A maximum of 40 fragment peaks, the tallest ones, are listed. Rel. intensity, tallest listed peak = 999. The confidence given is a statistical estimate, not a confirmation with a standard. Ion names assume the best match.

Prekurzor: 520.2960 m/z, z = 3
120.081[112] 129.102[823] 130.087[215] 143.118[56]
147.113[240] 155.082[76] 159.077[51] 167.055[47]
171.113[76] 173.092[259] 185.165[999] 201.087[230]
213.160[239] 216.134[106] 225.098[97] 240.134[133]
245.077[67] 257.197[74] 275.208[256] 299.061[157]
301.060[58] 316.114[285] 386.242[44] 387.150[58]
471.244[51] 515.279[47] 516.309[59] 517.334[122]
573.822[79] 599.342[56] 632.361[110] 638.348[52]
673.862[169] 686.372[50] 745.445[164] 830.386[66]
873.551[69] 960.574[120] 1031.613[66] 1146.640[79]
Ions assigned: {"147.113": "y1", "275.208": "y2", "517.334": "y4", "632.361": "y5", "745.445": "y6", "960.574": "y8", "1031.613": "y9", "516.309": "y9^2", "1146.640": "y10", "573.822": "y10^2", "638.348": "y11^2", "673.862": "y12^2", "213.160": "b2", "129.102": "y1-H2O", "130.087": "y1-NH3", "257.197": "y2-H2O", "386.242": "y3-H2O", "185.165": "a2", "143.118": "internal-VA-CO", "159.077": "internal-AS", "171.113": "internal-VA", "173.092": "internal-AE-CO", "201.087": "internal-AE", "216.134": "internal-SK", "245.077": "internal-ED", "316.114": "internal-AED", "387.150": "internal-AEDA", "471.244": "internal-LDLE"}
Leading candidate: LVAEDASKLDLEKK 0.99
Calculated monoisotopic mass: 1557.8614 Da | Precursor mass error: +3.1 ppm | Share of listed intensity explained: 84% | Bond coverage: 10 of 13 | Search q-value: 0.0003 | Protein: Transaldolase (AA0117_g5183, A0A177DIQ1) | Observed mass: 1557.866 Da

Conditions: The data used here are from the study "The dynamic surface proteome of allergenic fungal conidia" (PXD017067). Digestion: trypsin. Data acquired on Q Exactive.